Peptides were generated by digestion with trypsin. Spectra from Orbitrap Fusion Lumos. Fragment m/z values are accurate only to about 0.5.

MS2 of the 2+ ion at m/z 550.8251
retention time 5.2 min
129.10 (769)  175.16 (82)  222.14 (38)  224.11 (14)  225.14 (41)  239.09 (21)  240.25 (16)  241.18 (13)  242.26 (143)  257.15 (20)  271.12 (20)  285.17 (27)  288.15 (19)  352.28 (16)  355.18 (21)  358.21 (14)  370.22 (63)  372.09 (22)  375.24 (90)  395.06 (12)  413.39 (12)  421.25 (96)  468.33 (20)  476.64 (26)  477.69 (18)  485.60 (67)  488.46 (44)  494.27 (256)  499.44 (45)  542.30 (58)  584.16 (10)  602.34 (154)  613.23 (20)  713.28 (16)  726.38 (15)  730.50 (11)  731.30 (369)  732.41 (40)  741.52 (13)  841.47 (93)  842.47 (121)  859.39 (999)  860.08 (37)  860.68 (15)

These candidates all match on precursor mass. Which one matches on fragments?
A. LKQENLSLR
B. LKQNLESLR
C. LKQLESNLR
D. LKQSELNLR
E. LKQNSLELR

The answer is A, LKQENLSLR.

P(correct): 0.99
Explained peaks: 859.39 y7; 731.30 y6; 494.27 y8(2+); 602.34 y5; 242.26 b2; 842.47 y7-NH3; 421.25 y7-H2O(2+); 841.47 y7-H2O; 375.24 y3; 175.16 y1; 370.22 b3; 499.44 b4; 488.46 y4; 225.14 b2-NH3; 732.41 y6 iso1; 271.12 y2-NH3